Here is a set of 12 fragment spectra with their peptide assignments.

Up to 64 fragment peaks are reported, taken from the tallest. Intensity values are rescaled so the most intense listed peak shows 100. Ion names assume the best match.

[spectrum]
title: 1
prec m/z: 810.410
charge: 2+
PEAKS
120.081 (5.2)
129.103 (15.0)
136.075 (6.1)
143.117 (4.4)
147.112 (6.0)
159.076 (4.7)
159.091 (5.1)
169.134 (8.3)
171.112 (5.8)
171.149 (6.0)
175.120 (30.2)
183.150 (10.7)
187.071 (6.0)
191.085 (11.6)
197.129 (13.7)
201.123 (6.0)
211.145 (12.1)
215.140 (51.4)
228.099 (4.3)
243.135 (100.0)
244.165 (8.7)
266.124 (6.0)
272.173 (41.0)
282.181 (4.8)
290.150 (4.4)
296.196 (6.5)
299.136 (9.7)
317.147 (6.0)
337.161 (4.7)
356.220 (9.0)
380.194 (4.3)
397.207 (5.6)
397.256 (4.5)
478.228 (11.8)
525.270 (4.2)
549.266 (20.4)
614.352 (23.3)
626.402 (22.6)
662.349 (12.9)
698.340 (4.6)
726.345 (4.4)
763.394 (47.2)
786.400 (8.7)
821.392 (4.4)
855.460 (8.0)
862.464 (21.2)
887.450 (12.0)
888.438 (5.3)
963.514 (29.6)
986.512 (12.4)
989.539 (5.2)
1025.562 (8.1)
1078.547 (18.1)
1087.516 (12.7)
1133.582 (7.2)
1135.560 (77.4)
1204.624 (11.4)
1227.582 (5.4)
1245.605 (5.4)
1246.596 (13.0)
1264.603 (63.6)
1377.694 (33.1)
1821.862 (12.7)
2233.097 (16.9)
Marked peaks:
  175.120 y1 +R
  290.150 y2 +D
  478.228 y4 +ST
  549.266 y5 +A
  662.349 y6 +L
  763.394 y7 +T
  862.464 y8 +V
  963.514 y9 +T
  1078.547 y10 +D
  1135.560 y11 +G
  1264.603 y12 +E
  1377.694 y13 +I
  243.135 b2 +IE
  356.220 b3 +I
  1246.596 y12-H2O
  215.140 a2
  159.076 int. AS
  187.071 int. EG
  201.123 int. TV
Assignment: IEIEGDTVTLASTDR (prob. 99%)
Formula: C67H114N18O28 | Calculated mass: 1618.8050 Da | Intensity explained: 58% | Observed mass: 1618.805 Da

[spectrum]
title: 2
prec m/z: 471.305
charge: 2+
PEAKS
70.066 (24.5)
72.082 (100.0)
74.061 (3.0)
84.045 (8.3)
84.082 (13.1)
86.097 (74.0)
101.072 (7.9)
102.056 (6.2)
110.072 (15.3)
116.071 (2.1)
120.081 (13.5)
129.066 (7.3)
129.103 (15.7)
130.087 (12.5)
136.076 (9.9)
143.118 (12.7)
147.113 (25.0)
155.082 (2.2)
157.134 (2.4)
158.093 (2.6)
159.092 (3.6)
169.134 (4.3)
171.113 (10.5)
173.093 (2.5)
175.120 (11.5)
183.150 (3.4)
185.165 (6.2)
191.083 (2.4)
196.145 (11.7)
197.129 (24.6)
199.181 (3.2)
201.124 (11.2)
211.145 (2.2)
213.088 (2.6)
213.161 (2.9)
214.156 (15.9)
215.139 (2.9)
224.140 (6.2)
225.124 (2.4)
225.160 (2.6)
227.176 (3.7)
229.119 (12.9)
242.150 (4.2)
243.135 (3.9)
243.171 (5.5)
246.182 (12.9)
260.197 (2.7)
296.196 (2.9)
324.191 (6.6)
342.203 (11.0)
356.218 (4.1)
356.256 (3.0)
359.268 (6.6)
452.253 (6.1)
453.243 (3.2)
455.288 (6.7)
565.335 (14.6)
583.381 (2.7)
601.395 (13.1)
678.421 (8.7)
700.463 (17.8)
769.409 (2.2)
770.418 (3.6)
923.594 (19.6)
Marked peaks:
  147.113 y1 +K
  246.182 y2 +V
  359.268 y3 +L
  601.395 y5 +EL
  700.463 y6 +V
  242.150 b2 +QI
  129.103 y1-H2O
  130.087 y1-NH3
  583.381 y5-H2O
  224.140 b2-H2O
  225.124 b2-NH3
  324.191 b3-NH3
  452.253 b4-H2O
  565.335 b5-H2O
  678.421 b6-H2O
  101.072 a1
  214.156 a2
  185.165 int. IV-CO
  199.181 int. LL-CO
  201.124 int. VE-CO
  213.161 int. IV
  215.139 int. EL-CO
  227.176 int. LL
  229.119 int. VE
  243.135 int. EL
  342.203 int. IVE
  356.218 int. ELL
  455.288 int. IVEL
  72.082 immonium V
  84.045 immonium E-H2O
  84.082 immonium K-NH3
  86.097 immonium L/I
  102.056 immonium E
Assignment: QIVELLVK (prob. 99%)
Formula: C44H80N10O12 | Calculated mass: 940.5957 Da | Intensity explained: 67% | Observed mass: 940.595 Da

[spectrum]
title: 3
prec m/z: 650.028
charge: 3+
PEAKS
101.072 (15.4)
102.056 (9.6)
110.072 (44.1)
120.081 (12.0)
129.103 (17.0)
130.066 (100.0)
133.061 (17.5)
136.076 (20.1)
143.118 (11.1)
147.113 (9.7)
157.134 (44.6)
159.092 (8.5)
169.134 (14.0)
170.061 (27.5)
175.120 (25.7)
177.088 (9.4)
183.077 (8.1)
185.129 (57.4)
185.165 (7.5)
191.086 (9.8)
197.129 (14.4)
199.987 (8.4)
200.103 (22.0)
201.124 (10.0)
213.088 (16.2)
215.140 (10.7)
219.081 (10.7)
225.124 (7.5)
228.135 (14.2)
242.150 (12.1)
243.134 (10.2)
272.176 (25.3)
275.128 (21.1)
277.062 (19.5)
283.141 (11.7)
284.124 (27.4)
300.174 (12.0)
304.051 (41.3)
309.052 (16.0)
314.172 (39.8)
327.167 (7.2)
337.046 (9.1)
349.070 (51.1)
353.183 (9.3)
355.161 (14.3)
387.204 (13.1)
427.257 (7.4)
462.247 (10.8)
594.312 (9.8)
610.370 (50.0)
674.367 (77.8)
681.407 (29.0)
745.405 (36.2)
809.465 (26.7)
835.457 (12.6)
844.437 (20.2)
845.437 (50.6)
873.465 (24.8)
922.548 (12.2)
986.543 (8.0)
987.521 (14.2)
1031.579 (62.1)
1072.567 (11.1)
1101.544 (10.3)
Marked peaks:
  175.120 y1 +R
  272.176 y2 +P
  594.312 y5 +GHQ
  835.457 y8 +GAI
  1031.579 y10 +PV
  200.103 b2 +AQ
  183.077 b2-NH3
  283.141 b3-H2O
  284.124 b3-NH3
  101.072 immonium Q
  110.072 immonium H
  136.076 immonium Y
Assignment: AQTVLVYAAPVGAIGHQPR (prob. 90%)
Formula: C88H142N26O24 | Calculated mass: 1947.0690 Da | Intensity explained: 20% | Observed mass: 1947.062 Da

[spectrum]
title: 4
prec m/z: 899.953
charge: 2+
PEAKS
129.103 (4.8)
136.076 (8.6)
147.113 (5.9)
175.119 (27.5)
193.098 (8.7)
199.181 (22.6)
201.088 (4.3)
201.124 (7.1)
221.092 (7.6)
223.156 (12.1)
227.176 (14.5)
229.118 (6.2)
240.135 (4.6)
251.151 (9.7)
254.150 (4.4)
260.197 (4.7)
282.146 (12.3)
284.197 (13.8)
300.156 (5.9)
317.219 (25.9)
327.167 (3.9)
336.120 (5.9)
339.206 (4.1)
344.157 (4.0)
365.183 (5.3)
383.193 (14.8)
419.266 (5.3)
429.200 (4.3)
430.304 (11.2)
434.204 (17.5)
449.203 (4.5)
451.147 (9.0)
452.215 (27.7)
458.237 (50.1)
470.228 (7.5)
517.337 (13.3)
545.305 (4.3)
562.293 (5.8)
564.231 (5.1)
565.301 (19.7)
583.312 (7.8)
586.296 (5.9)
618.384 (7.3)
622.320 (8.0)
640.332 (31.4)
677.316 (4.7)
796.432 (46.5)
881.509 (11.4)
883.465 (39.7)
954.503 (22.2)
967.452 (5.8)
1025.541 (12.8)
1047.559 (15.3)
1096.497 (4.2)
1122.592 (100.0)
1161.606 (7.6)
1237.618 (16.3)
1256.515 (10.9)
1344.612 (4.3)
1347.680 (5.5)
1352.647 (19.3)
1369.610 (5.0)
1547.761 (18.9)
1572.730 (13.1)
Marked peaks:
  175.119 y1 +R
  458.237 y4 +PAD
  586.296 y5 +Q
  796.432 y7 +PL
  883.465 y8 +S
  954.503 y9 +A
  1025.541 y10 +A
  1122.592 y11 +P
  1237.618 y12 +D
  1352.647 y13 +D
  1572.730 y15 +GY
  227.176 b2 +LL
  284.197 b3 +G
  562.293 b5 +YD
  677.316 b6 +D
  344.157 y3-NH3
  199.181 a2
  193.098 int. GY-CO
  221.092 int. GY
  240.135 int. PAA
  327.167 int. PAAS
  336.120 int. GYD
  339.206 int. PLQ
  449.203 int. LGYD
  451.147 int. GYDD
  622.320 int. PLQPAD
  136.076 immonium Y
Assignment: LLGYDDPAASPLQPADR (prob. 99%)
Formula: C79H123N21O27 | Calculated mass: 1797.8897 Da | Intensity explained: 56% | Observed mass: 1797.891 Da

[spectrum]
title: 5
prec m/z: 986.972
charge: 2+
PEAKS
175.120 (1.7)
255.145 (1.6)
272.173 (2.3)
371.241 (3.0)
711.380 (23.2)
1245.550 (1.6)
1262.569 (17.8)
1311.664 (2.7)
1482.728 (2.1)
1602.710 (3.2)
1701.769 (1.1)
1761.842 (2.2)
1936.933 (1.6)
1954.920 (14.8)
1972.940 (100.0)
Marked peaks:
  175.120 y1 +R
  272.173 y2 +P
  371.241 y3 +V
  711.380 y6 +PNE
  1311.664 y11
  1761.842 y15
  1262.569 b11
  1602.710 b14 +PNE
  1701.769 b15 +V
  255.145 y2-NH3
  1245.550 b11-NH3
  1972.940 parent
Assignment: NPTGYESELRDPNEVPR (prob. 90%)
Formula: C83H129N25O31 | Calculated mass: 1971.9286 Da | Intensity explained: 90% | Observed mass: 1971.929 Da

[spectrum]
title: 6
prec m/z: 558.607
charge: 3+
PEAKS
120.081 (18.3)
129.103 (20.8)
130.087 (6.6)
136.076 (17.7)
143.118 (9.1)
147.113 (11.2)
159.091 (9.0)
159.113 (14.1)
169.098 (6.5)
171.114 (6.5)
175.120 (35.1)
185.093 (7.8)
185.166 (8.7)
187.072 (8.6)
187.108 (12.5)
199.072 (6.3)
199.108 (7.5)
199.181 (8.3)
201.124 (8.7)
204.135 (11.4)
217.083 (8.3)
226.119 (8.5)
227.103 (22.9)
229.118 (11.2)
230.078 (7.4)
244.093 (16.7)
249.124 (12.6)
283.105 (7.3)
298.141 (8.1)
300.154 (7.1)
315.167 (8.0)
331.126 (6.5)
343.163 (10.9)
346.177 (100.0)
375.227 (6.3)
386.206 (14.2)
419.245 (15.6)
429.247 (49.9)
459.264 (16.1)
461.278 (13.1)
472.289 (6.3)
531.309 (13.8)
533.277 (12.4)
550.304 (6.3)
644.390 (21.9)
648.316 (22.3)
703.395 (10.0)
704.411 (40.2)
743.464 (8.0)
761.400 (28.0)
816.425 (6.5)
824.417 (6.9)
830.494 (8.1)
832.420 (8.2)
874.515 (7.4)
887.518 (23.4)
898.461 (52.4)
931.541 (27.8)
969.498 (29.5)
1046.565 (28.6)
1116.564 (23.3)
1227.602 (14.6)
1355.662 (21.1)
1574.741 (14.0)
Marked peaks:
  175.120 y1 +R
  419.245 y3 +ML
  648.316 y5 +ND
  761.400 y6 +L
  898.461 y7 +H
  969.498 y8 +A
  1116.564 y9 +F
  1574.741 y13
  187.108 b2 +VS
  1227.602 y10-NH3
  1355.662 y11-NH3
  169.098 b2-H2O
  159.113 a2
  331.126 int. SDQ
  343.163 int. LND
  120.081 immonium F
Assignment: VSDQQFAHLNDMLR (prob. 99%)
Formula: C71H112N22O23S | Calculated mass: 1672.7991 Da | Intensity explained: 32% | Observed mass: 1672.799 Da

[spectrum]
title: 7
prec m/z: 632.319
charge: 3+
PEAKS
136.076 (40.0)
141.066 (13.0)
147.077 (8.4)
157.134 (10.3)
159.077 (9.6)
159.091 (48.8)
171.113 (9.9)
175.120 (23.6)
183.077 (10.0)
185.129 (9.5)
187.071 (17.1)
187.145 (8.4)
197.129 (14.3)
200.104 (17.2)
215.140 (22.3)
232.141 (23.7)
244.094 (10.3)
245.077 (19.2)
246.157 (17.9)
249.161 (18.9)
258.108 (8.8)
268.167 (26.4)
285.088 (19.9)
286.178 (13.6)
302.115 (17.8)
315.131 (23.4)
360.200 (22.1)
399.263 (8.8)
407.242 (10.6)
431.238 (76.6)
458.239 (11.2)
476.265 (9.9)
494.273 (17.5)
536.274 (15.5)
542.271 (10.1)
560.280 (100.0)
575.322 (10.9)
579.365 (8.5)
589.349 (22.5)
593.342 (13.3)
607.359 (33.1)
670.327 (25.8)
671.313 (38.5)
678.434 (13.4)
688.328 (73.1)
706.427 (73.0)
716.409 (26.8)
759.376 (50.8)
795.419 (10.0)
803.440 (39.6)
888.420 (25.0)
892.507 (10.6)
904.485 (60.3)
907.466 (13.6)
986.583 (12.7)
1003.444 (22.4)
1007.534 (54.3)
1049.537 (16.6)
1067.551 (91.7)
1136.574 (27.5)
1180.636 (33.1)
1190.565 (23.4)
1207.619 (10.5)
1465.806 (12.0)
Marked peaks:
  175.120 y1 +R
  232.141 y2 +G
  360.200 y3 +Q
  431.238 y4 +A
  560.280 y5 +E
  759.376 y7 +AQ
  888.420 y8 +E
  1003.444 y9 +D
  171.113 b2 +LG
  407.242 b4 +VH
  494.273 b5 +S
  607.359 b6 +L
  706.427 b7 +V
  892.507 b8 +W
  1007.534 b9 +D
  1136.574 b10 +E
  1207.619 b11 +A
  542.271 y5-H2O
  670.327 y6-H2O
  671.313 y6-NH3
  476.265 b5-H2O
  589.349 b6-H2O
  579.365 a6
  678.434 a7
  200.104 int. AQ
  245.077 int. DE
  258.108 int. QE
  302.115 int. WD
  159.091 immonium W
Assignment: LGVHSLVWDEAQEAQGR (prob. 99%)
Formula: C82H127N25O27 | Calculated mass: 1893.9333 Da | Intensity explained: 52% | Observed mass: 1893.935 Da

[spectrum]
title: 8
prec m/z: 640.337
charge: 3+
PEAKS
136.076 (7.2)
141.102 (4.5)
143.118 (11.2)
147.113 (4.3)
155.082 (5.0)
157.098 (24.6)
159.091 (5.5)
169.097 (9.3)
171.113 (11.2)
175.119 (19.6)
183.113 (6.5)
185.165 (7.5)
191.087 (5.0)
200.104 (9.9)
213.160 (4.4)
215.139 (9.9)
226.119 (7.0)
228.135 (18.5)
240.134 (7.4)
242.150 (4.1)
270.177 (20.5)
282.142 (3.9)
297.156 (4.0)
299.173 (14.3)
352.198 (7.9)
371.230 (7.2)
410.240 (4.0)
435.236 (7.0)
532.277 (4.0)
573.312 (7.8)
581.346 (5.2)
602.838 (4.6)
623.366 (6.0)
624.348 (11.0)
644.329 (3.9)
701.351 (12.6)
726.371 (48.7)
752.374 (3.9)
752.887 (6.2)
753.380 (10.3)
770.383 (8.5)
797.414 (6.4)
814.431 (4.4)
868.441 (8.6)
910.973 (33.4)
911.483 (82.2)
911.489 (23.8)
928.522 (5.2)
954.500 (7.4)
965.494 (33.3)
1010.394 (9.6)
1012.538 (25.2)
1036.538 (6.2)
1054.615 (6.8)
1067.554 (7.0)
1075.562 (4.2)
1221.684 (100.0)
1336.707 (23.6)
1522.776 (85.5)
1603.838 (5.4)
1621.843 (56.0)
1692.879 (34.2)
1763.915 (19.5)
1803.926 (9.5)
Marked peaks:
  175.119 y1 +R
  435.236 y3 +PY
  726.371 y6 +PGH
  797.414 y7 +A
  868.441 y8 +A
  965.494 y9 +P
  1036.538 y10 +A
  215.139 b2 +TL
  352.198 b3 +H
  770.383 b7
  954.500 b9 +IA
  752.374 b7-H2O
  136.076 immonium Y
Assignment: TLHPASYIAPAAPGHPYR (prob. 99%)
Formula: C89H131N25O23 | Calculated mass: 1917.9850 Da | Intensity explained: 18% | Observed mass: 1917.989 Da

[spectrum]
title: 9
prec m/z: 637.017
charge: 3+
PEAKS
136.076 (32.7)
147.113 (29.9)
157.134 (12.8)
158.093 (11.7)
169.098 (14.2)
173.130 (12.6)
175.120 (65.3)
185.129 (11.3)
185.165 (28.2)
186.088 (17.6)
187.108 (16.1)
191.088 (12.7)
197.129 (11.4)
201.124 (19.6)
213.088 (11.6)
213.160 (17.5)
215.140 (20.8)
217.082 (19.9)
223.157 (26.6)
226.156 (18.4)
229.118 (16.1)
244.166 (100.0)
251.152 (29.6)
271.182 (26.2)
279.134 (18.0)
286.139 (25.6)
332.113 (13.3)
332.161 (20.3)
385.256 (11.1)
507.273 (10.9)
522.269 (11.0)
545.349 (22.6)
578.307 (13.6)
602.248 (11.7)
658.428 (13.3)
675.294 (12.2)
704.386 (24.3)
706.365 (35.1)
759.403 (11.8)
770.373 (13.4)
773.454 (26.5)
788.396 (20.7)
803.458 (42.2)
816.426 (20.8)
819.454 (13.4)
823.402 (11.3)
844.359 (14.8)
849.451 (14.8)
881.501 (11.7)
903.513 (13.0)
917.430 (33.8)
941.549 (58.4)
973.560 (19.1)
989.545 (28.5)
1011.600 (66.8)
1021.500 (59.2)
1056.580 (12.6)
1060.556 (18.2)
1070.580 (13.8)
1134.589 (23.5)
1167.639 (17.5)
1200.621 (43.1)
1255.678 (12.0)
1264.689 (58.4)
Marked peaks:
  147.113 y1 +K
  704.386 y6
  803.458 y7 +V
  989.545 y9 +SV
  185.129 b2 +AL
  507.273 b5 +HGQ
  578.307 b6 +A
  706.365 b7 +Q
  819.454 b8 +L
  157.134 a2
Assignment: ALHGQAQLTSVVEVDITK (prob. 90%)
Formula: C83H141N23O28 | Calculated mass: 1908.0316 Da | Intensity explained: 15% | Observed mass: 1908.029 Da

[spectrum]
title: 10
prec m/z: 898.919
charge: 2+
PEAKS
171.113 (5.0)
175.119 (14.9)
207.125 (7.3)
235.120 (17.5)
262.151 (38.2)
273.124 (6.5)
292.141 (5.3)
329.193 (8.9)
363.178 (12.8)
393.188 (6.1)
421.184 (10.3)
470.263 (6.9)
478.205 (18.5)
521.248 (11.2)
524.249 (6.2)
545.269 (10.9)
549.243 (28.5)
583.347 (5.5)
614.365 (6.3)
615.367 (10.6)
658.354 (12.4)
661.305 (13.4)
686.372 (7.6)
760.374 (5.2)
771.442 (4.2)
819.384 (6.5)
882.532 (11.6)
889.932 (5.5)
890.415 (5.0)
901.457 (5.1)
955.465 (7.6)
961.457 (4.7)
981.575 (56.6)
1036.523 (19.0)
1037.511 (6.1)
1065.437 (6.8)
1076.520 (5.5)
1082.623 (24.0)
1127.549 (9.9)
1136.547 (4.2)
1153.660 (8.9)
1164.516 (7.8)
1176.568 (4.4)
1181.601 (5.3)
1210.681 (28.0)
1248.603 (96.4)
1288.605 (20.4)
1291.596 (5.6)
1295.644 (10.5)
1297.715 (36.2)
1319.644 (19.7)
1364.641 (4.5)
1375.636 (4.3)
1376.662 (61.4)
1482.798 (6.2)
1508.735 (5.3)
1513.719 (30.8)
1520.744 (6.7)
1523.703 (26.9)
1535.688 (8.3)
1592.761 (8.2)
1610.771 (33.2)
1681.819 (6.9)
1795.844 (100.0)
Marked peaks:
  175.119 y1 +R
  262.151 y2 +S
  524.249 y4 +FD
  661.305 y5 +H
  760.374 y6 +V
  1036.523 y8 +YL
  1248.603 y10 +PD
  1319.644 y11 +A
  1376.662 y12 +G
  1513.719 y13 +H
  1610.771 y14 +P
  1681.819 y15 +A
  421.184 b4
  478.205 b5 +G
  549.243 b6 +A
  1136.547 b11
  1535.688 b14 +HFD
  1592.761 y14-H2O
  393.188 a4
  521.248 a6
  890.415 parent-NH3 2+
  207.125 int. PH-CO
  235.120 int. PH
  292.141 int. PHG
  363.178 int. APHG
Assignment: DAPHGAPDYLVHFDSR (prob. 99%)
Formula: C80H113N23O25 | Calculated mass: 1795.8278 Da | Intensity explained: 49% | Observed mass: 1795.823 Da

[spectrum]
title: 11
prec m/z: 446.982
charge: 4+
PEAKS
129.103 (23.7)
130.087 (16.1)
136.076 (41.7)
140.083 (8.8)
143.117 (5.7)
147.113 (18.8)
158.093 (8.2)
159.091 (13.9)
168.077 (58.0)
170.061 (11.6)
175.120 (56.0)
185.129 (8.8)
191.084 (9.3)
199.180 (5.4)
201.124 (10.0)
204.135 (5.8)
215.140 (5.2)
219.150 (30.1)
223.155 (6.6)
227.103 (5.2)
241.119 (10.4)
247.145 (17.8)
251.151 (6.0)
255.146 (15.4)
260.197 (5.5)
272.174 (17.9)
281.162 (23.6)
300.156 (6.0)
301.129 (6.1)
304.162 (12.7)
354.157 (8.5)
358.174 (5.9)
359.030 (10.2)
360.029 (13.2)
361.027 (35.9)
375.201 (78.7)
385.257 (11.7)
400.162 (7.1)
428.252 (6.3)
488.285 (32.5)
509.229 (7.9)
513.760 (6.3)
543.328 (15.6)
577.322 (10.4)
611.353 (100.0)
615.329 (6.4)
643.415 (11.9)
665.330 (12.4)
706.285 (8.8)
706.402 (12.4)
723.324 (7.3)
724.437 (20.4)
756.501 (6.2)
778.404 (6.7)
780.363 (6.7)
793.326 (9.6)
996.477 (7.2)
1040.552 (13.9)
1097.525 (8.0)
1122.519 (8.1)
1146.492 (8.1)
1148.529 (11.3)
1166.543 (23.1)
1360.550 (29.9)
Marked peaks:
  175.120 y1 +R
  304.162 y2 +E
  375.201 y3 +A
  488.285 y4 +I
  247.145 b2 +VF
  996.477 b8
  1097.525 b9 +T
  158.093 y1-NH3
  358.174 y3-NH3
  1166.543 b10-H2O
  219.150 a2
  400.162 int. FHD
Assignment: VFVNHFHDTSLIAER (prob. 99%)
Formula: C81H121N23O23 | Calculated mass: 1783.9006 Da | Intensity explained: 28% | Observed mass: 1783.899 Da

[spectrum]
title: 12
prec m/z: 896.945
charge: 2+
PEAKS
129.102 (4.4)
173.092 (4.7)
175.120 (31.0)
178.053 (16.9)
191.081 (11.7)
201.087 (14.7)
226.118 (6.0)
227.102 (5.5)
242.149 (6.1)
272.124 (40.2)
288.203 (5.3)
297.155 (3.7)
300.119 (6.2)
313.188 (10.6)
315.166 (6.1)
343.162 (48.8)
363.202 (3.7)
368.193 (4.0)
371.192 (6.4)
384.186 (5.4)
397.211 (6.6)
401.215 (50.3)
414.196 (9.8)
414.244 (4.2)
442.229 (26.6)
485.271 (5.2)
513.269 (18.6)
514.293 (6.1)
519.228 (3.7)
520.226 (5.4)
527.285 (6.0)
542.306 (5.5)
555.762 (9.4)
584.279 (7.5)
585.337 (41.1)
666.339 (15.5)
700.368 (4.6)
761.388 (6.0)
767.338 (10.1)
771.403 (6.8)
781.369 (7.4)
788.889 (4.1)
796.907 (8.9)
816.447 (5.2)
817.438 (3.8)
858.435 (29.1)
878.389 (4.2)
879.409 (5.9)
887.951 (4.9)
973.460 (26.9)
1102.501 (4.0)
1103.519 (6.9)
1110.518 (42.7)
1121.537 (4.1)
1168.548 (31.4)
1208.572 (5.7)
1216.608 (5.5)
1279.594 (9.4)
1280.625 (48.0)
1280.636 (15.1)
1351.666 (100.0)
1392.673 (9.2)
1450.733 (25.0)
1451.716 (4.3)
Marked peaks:
  175.120 y1 +R
  401.215 y3 +PE
  585.337 y5 +AI
  700.368 y6 +D
  771.403 y7 +A
  858.435 y8 +S
  973.460 y9 +D
  1110.518 y10 +H
  555.762 y10 2+
  584.279 y11 2+ +G
  1280.625 y12 +L
  1351.666 y13 +A
  1450.733 y14 +V
  761.388 y15 2+ +A
  796.907 y16 2+ +A
  201.087 b2 +AE
  272.124 b3 +A
  343.162 b4 +A
  442.229 b5 +V
  513.269 b6 +A
  1279.594 b14
  1392.673 b15 +I
  384.186 y3-NH3
  173.092 a2
  315.166 a4
  485.271 a6
  227.102 int. PE
  242.149 int. AAV
  313.188 int. AAVA
  371.192 int. EAAV
  397.211 int. DAIP
Assignment: AEAAVALGHDSADAIPER (prob. 99%)
Formula: C75H121N23O28 | Calculated mass: 1791.8751 Da | Intensity explained: 73% | Observed mass: 1791.875 Da

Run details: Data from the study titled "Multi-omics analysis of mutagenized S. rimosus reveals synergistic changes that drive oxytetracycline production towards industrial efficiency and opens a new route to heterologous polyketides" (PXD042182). organism=Streptomyces rimosus subsp. rimosus. Digestion was done with trypsin. MS/MS acquired on Q Exactive HF. Processing: isotope clusters collapsed and converted to charge 1; other peaks left as measured.